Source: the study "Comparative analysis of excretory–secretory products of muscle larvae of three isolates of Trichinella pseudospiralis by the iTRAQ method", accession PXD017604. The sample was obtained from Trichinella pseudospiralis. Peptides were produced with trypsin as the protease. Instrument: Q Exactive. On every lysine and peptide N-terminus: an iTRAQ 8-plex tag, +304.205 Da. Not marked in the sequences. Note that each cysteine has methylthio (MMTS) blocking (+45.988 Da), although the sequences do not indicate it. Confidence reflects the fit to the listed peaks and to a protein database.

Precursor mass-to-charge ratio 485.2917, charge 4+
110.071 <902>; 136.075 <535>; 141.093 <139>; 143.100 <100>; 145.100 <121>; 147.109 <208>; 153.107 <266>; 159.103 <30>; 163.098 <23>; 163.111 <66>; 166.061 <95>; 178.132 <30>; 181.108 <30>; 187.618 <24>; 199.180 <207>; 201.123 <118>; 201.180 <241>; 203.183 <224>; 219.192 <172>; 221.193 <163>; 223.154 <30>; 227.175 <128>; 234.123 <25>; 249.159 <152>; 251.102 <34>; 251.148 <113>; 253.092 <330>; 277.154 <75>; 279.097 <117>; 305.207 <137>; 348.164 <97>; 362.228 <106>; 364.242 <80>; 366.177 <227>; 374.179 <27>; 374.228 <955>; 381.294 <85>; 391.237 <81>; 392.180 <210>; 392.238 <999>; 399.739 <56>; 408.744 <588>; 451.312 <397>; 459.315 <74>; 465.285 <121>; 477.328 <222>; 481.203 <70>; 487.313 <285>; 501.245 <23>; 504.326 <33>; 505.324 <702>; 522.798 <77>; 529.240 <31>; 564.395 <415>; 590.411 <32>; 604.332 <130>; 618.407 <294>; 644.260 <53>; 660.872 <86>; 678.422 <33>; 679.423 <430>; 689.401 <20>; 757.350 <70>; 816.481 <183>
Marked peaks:
* 451.312 = y1 +K
* 564.395 = y2 +L
* 679.423 = y3 +D
* 816.481 = y4 +H
* 408.744 = y4 2+
* 465.285 = y5 2+ +I
* 522.798 = y6 2+ +D
* 604.332 = y7 2+ +Y
* 660.872 = y8 2+ +L
* 392.238 = b1 +S
* 505.324 = b2 +I
* 618.407 = b3 +L
* 399.739 = y4-H2O 2+
* 487.313 = b2-H2O
* 364.242 = a1
* 477.328 = a2
* 590.411 = a3
* 199.180 = internal IL-CO
* 223.154 = internal IH-CO
* 227.175 = internal IL
* 249.159 = internal LY-CO
* 251.102 = internal YD-CO
* 251.148 = internal IH
* 253.092 = internal HD
* 277.154 = internal LY
* 279.097 = internal YD
* 366.177 = internal DIH
* 392.180 = internal LYD
* 481.203 = internal DIHD
* 110.071 = Imm-H
* 136.075 = Imm-Y
* 305.207 = cleaved tag
Plausible peptides:
- SILLYDIHDLK, firm, 99%
Modified residues: only the fixed ones
Formula: C76[13C]14H148N20[15N]2O24
Calculated monoisotopic mass: 1937.1447 Da
Mass error: -3.6 ppm
Explained intensity: 69%
Backbone bonds with an ion: 10 of 10
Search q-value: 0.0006
Order taken from the database: none